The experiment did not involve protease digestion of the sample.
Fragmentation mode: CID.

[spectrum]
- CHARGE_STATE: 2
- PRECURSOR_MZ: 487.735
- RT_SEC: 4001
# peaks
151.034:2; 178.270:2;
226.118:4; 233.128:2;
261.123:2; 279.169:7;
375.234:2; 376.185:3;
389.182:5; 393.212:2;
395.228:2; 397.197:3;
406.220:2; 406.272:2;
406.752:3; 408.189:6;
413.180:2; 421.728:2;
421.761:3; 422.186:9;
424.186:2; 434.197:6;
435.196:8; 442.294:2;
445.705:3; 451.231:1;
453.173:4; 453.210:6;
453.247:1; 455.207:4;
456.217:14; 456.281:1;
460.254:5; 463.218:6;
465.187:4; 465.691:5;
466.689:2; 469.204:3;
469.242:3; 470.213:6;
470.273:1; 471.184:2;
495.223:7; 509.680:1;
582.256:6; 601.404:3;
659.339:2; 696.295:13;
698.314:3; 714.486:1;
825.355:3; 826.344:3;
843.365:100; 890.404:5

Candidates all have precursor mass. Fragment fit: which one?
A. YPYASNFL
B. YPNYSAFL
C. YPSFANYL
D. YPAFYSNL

A. Looking at matched b and y ions, we get 8 for A, 4 for B, 3 for C and 2 for D.

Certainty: high, 98%
Explained peaks: {"y2": 279.169, "y3": 393.212, "b2": 261.123, "b3": 424.186, "b4": 495.223, "b5": 582.256, "b6": 696.295, "b7": 843.365, "y3-NH3": 376.185, "y4-NH3": 463.218, "b7-H2O": 825.355, "b7-NH3": 826.344, "a2": 233.128}